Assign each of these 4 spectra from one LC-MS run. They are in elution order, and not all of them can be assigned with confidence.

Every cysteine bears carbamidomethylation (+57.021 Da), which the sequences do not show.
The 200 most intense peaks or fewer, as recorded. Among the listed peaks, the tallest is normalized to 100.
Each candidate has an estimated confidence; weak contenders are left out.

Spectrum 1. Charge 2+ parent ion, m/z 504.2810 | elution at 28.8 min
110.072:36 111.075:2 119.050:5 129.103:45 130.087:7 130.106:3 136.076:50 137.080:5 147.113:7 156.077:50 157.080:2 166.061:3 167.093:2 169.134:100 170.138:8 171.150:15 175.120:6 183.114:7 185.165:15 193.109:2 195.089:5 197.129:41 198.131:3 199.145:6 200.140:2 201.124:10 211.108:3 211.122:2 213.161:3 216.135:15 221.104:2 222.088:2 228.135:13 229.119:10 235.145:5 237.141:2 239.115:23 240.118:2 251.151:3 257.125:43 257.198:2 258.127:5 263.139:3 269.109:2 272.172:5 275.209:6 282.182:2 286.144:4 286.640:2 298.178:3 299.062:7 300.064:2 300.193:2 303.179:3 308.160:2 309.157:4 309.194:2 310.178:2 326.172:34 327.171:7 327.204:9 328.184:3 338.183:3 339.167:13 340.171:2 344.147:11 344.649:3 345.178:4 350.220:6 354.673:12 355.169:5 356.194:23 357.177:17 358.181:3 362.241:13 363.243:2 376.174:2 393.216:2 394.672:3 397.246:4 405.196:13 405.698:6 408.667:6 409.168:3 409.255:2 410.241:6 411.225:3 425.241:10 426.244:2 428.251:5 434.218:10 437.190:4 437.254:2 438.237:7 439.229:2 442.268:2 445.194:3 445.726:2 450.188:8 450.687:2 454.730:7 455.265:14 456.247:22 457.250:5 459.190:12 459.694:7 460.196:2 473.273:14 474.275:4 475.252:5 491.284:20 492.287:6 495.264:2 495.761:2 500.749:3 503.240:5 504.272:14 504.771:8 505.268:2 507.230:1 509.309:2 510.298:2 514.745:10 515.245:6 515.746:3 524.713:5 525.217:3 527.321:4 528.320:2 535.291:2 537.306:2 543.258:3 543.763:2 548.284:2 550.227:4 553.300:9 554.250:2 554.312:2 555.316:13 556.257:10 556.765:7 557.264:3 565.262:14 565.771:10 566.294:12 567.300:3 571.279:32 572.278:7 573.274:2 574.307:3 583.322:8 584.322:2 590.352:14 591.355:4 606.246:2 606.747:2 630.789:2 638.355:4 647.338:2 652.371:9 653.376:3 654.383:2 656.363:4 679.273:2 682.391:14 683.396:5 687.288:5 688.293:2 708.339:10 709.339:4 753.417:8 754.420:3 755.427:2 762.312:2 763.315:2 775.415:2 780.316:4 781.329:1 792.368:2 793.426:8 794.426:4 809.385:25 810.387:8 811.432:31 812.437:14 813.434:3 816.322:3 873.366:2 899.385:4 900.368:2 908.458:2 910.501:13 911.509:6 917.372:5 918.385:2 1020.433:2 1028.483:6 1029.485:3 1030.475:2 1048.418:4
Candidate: PVEVQVVTH
Est. probability: 99%
Other possibilities: none close
Chemical formula: C45H74N12O14
Protein: Actin-related protein 3B (ACTR3B, Q9P1U1)
Stretches of unproven order: none
Peak annotations:
a2	169.134
y1	156.077
y2	257.125
b2	197.129
imm H	110.072
b3	326.172
y7	811.432
y3	356.194
y2-H2O	239.115
VEVQ internal	456.247
EVQ internal	357.177
VV-CO internal	171.150
y6	682.391
y4	455.265
y7 iso1	812.437
y8	910.501
EVQ-H2O internal	339.167
y4(2+)	228.135
y5-NH3	566.294
VE internal	229.119
VT internal	201.124
b4	425.241
b5	553.300
VQV internal	327.204
b6	652.371
y7-H2O	793.426
a2 iso1	170.138
y5	583.322
VT-H2O internal	183.114
VV internal	199.145
y8 iso1	911.509
y6 iso1	683.396
QVVT internal	428.251
VEVQ internal iso1	457.250
y2 iso1	258.127
a4	397.246
y7-H2O iso1	794.426
b2 iso1	198.131
VE-H2O internal	211.108
y5-NH3 iso1	567.300
y3-H2O	338.183
y7 iso2	813.434
a3	298.178
EVQ internal iso1	358.181
b6 iso1	653.376
b3-H2O	308.160
b4 iso1	426.244
VVT internal	300.193
y4-H2O	437.254
b6 iso2	654.383
y1 iso1	157.080
EVQ-H2O internal iso1	340.171
y2-H2O iso1	240.118
VVT-H2O internal	282.182
b5-H2O	535.291
imm H iso1	111.075
y5 iso1	584.322

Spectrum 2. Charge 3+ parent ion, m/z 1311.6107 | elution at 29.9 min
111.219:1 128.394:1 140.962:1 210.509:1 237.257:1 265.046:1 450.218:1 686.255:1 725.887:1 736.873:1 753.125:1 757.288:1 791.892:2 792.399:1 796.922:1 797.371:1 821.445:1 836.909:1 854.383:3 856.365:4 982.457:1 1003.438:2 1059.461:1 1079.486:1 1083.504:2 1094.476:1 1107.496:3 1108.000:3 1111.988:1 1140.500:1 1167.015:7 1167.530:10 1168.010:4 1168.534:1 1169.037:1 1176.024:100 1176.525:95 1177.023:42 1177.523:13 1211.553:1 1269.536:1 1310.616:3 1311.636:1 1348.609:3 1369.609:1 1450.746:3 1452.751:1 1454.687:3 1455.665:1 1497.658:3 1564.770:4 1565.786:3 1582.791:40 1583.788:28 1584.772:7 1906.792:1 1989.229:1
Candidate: (carb)-MEVTHVSQLTWARHGESGSMAVFHQTQGPSYSESK
Est. probability: 60%
Other possibilities: none close
Peak annotations:
y22(2+)	1176.024
y22(2+) iso1	1176.525
y22(2+) iso2	1177.023
b13	1582.791
b13 iso1	1583.788
y22(2+) iso3	1177.523
y22-H2O(2+)	1167.015
b13-H2O	1564.770
b13-H2O iso1	1565.786
y8	854.383
y21(2+) iso1	1108.000
y12	1348.609
y21(2+)	1107.496
b13(2+)	791.892
y10	1083.504
y7	797.371
y11	1211.553
b13(2+) iso1	792.399
y9	982.457
y4	450.218

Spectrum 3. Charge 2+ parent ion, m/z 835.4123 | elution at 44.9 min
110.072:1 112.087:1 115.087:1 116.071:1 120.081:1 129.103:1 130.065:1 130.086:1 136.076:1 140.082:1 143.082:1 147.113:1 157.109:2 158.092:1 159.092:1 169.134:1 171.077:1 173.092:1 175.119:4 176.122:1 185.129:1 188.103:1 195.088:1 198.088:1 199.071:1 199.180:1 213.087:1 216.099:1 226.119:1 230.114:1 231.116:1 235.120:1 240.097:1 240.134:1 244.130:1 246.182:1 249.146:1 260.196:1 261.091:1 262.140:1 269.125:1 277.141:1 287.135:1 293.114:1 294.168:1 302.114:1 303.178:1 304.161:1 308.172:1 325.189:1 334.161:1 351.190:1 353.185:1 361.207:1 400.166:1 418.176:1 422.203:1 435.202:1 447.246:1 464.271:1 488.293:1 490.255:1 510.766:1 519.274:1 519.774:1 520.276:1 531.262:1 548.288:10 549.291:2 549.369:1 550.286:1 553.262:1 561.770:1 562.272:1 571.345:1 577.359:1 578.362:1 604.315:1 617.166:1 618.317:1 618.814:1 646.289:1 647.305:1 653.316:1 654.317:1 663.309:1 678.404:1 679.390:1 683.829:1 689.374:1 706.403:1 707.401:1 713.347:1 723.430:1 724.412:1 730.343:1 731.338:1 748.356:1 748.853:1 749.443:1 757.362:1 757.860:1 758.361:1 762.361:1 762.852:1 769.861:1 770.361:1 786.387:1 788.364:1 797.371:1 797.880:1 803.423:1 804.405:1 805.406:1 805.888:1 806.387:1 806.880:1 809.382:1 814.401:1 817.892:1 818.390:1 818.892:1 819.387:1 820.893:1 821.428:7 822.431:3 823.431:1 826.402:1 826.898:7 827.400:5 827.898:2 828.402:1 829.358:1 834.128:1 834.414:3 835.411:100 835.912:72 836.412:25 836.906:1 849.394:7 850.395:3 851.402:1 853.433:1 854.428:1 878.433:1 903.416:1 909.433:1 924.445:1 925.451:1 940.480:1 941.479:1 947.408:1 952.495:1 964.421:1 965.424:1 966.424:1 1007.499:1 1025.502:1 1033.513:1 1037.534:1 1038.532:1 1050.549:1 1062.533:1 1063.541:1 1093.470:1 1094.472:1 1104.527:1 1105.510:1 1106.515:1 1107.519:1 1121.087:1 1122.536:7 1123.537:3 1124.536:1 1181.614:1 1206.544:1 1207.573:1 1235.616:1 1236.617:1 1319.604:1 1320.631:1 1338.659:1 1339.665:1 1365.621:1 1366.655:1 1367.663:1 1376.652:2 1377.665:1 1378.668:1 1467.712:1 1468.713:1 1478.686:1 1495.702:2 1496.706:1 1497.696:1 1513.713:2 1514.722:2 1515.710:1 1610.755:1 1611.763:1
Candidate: RHGIIEDWDLMER
Est. probability: 99%
Other possibilities: none close
Chemical formula: C72H112N22O22S
Protein: Actin-related protein 3B (ACTR3B, Q9P1U1)
Stretches of unproven order: none
Peak annotations:
p(2+)	835.411
p(2+) iso1	835.912
p(2+) iso2	836.412
y4	548.288
b7	821.428
p-NH3(2+)	826.898
b9	1122.536
y6	849.394
p-NH3(2+) iso1	827.400
y1	175.119
b9 iso1	1123.537
y6 iso1	850.395
b7 iso1	822.431
y12	1513.713
b12	1495.702
y1-H2O	157.109
y4 iso1	549.291
y12 iso1	1514.722
y11	1376.652
p-NH3(2+) iso2	827.898
p-H2O(2+)	826.402
b12 iso1	1496.706
b9(2+)	561.770
y7	964.421
b6	706.403
y12(2+)	757.362
b7-NH3	804.405
imm H	110.072
b9-NH3	1105.510
b10	1235.616
b2-NH3	277.141
y2-NH3	287.135
b9(2+) iso1	562.272
b10(2+)	618.317
y11 iso1	1377.665
b2	294.168
b11	1366.655
y3-NH3	418.176
y12(2+) iso1	757.860
b9 iso2	1124.536
a12	1467.712
b10 iso1	1236.617
y6 iso2	851.402
imm R-NH3	112.087
y7 iso1	965.424
y9	1206.544
b11 iso1	1367.663
b9-NH3 iso1	1106.515
p-NH3(2+) iso3	828.402
b6 iso1	707.401
y12-NH3(2+)	748.853
b5	577.359
y4-NH3	531.262
y8	1093.470
y1-NH3	158.092
b7-NH3 iso1	805.406
y3	435.202
b10(2+) iso1	618.814
b8	1007.499
imm W	159.092
y5-NH3	646.289
b4	464.271
y2	304.161
HG internal	195.088
y5	663.309
b9-H2O	1104.527
b12(2+)	748.356
y7 iso2	966.424
b7 iso2	823.431
HGI internal	308.172
a6	678.404
a11	1338.659
y11 iso2	1378.668
b9-NH3 iso2	1107.519
a12 iso1	1468.713
a11 iso1	1339.665
ME internal	261.091
y1 iso1	176.122
y12(2+) iso2	758.361
b3-NH3	334.161
DW internal	302.114
b4-NH3	447.246
b12-NH3	1478.686
y8 iso1	1094.472
b7-H2O	803.423
b11(2+)	683.829
b6-NH3	689.374
b3	351.190
b5 iso1	578.362
b9-NH3(2+)	553.262
Likely interfering peptide: NTALETLHQNSITQVSIYEVDK (3+), giving y1 147.113, b2 216.099, y2 262.140, y3 361.207, y4 490.255, y5 653.316, y7 853.433, y8 952.495, y10 1181.614

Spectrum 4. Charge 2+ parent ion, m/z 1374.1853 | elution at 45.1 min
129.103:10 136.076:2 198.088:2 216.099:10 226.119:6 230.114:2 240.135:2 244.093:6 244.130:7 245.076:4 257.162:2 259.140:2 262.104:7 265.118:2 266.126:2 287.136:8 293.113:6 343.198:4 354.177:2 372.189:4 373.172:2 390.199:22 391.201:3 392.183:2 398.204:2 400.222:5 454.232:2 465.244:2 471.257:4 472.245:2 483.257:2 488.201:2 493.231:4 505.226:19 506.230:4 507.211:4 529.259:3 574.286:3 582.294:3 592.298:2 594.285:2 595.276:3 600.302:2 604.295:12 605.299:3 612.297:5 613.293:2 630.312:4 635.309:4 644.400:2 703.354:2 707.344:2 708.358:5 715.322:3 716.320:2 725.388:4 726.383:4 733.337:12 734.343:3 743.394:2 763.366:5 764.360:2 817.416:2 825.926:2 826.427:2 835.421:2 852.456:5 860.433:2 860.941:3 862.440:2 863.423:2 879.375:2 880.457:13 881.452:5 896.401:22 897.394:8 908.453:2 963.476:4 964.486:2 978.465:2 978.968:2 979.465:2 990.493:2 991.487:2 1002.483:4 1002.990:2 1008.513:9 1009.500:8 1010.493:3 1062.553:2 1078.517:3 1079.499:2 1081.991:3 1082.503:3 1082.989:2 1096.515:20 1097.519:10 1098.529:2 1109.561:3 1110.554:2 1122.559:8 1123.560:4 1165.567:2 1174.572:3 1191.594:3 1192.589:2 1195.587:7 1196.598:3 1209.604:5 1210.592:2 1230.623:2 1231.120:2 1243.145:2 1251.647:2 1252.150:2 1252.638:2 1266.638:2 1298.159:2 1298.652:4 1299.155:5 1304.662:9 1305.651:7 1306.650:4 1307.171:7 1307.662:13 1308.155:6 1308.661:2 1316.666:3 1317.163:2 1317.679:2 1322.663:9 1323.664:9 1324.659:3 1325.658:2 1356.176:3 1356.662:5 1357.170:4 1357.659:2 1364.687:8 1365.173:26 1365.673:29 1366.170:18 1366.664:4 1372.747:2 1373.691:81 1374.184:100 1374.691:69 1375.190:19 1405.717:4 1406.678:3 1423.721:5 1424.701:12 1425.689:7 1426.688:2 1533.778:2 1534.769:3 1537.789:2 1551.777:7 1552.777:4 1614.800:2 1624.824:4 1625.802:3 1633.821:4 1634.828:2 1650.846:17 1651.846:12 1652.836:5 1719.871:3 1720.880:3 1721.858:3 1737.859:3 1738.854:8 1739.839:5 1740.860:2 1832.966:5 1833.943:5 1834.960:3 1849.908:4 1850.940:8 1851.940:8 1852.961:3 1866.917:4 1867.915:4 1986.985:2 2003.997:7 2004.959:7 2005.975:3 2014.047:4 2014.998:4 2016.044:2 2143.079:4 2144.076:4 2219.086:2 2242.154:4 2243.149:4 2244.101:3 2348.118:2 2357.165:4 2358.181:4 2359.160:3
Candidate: NTALETLHQNSITQVSIYEVDKQD as its M+1 isotope
Est. probability: 90%
Other possibilities: none close
Chemical formula: C117H188N32O44
Protein: Actin-related protein 2/3 complex subunit 1A (ARPC1A, Q92747)
Stretches of unproven order: none
Peak annotations:
p(2+) iso1	1374.184
p(2+)	1373.691
p(2+) iso2	1374.691
p-NH3(2+) iso1	1365.673
p-NH3(2+)	1365.173
y7	896.401
y3	390.199
y9	1096.515
p(2+) iso3	1375.190
y4	505.226
p-NH3(2+) iso2	1366.170
b15	1650.846
b8	880.457
y23-H2O(2+)	1307.662
y6	733.337
b15 iso1	1651.846
y5	604.295
y12	1424.701
y9 iso1	1097.519
b2	216.099
b9	1008.513
y11	1323.664
b12-H2O	1304.662
b12	1322.663
y8	1009.500
b10	1122.559
b3	287.136
y15	1738.854
b17	1850.940
p-H2O(2+)	1364.687
b17 iso1	1851.940
y2	262.104
DK internal	244.130
b23(2+)	1307.171
y17	2003.997
y10	1195.587
b14	1551.777
y2-H2O	244.093
YE internal	293.113
y23-H2O(2+) iso1	1308.155
b17-NH3	1833.943
b6-H2O	612.297
b11	1209.604
b15 iso2	1652.836
b13	1423.721
a8	852.456
b4	400.222
b23-NH3(2+) iso1	1299.155
b17-H2O	1832.966
b23-NH3(2+)	1298.652
b6	630.312
p-NH3(2+) iso3	1366.664
YEVD internal	507.211
y16	1866.917
y2-NH3	245.076
b20 iso1	2243.149
b14 iso1	1552.777
ITQ internal	343.198
b21	2357.165
y16 iso1	1867.915
y4 iso1	506.230
y14	1624.824
y3-H2O	372.189
b19 iso1	2144.076
b7-H2O	725.388
b21 iso1	2358.181
b20	2242.154
y16-NH3	1849.908
b18	2014.047
y17(2+)	1002.483
b19	2143.079
b15-NH3	1633.821
SIYE internal	493.231
b10 iso1	1123.560
VDKQ internal	471.257
b13-H2O	1405.717
b14-NH3	1534.769
y19(2+)	1109.561
y11 iso1	1324.659
b16	1737.859
y6-H2O	715.322
b13-NH3	1406.678
b16-NH3	1720.880
b16-NH3(2+)	860.941
y10 iso1	1196.598
b5	529.259
b11-H2O	1191.594
b17-NH3 iso1	1834.960
y5 iso1	605.299
y15-NH3	1721.858
y6 iso1	734.343
y3 iso1	391.201
b16-H2O	1719.871
y23(2+)	1316.666
y9-H2O	1078.517
y21(2+) iso1	1231.120
y4-NH3	488.201
b16-H2O(2+)	860.433
y6-H2O iso1	716.320
b2-H2O	198.088
b15(2+)	825.926
b8-NH3	863.423
HQ internal	266.126
y13	1537.789
b6-NH3	613.293
b15-NH3(2+)	817.416
b9-NH3	991.487
b23-H2O(2+)	1298.159
b14-H2O	1533.778
YEV internal	392.183
y23-H2O(2+) iso2	1308.661
y21(2+)	1230.623
y9-NH3	1079.499
b15(2+) iso1	826.427
y11 iso2	1325.658
EVDK internal	472.245
b8-H2O	862.440
y23(2+) iso1	1317.163
b7	743.394
y9 iso2	1098.529
b15-NH3 iso1	1634.828
TQ internal	230.114
b9-H2O	990.493
imm Y	136.076
y17(2+) iso1	1002.990
y7-NH3	879.375
y3-NH3	373.172
b22(2+)	1243.145
KQ internal	257.162
b11-H2O iso1	1192.589
y20-NH3(2+)	1165.567
YE-CO internal	265.118
b13-H2O(2+)	703.354
a3	259.140

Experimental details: Sample organism: Homo sapiens. Frag. method: HCD.